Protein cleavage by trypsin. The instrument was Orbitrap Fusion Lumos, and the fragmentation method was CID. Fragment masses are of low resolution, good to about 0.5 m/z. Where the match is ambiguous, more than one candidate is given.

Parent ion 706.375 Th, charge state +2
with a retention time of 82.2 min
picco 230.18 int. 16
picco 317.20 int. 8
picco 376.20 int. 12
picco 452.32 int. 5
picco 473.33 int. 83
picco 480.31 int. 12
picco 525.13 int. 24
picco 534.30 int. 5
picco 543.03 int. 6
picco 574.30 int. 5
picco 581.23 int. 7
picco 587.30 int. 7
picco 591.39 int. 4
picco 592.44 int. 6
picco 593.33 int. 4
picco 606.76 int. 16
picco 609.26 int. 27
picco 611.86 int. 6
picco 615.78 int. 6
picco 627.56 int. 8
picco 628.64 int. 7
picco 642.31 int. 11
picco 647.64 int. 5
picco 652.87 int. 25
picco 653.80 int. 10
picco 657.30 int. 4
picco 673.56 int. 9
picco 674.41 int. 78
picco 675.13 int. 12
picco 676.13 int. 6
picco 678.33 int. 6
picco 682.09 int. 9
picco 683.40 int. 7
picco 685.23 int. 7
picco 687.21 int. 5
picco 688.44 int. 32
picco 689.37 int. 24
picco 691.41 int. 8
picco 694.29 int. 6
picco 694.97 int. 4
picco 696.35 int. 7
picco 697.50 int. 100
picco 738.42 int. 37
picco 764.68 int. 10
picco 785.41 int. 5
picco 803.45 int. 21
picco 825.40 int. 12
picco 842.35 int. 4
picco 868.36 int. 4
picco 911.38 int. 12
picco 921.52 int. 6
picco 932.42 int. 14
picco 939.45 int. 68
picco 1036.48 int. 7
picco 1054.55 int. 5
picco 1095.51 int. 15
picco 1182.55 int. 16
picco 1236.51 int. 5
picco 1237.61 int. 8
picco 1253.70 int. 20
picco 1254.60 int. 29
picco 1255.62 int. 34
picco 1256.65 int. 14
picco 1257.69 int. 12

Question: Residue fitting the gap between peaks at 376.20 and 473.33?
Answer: The spacing comes out at 97.13. That corresponds to proline (P), residue mass 97.05.

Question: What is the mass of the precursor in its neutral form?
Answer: 1410.735 Da, the result of (m/z minus 1.00728) times 2.

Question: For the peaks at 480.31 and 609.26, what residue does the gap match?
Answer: They sit 128.95 apart, and that matches glutamate (E) (residue mass 129.04).

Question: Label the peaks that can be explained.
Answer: y1 at 376.20; y2 at 473.33; y3 at 587.30; y4 at 674.41; y5 at 803.45; y6 at 932.42; y7 at 1095.51; b1 at 317.20; b2 at 480.31; b3 at 609.26; b4 at 738.42; b5 at 825.40; b6 at 939.45; b7 at 1036.48; y4-NH3 at 657.30; y5-H2O at 785.41; b3-H2O at 591.39; b6-H2O at 921.52; a2 at 452.32; a3 at 581.23; p-H2O(2+) at 697.50

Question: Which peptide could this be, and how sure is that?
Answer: (+229.16)-SYEESNPK(+229.16), probability 99%

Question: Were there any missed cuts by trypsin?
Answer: None.

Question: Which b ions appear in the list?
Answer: b1, b2, b3, b4, b5, b6 and b7.

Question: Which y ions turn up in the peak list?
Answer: y1, y2, y3, y4, y5, y6 and y7.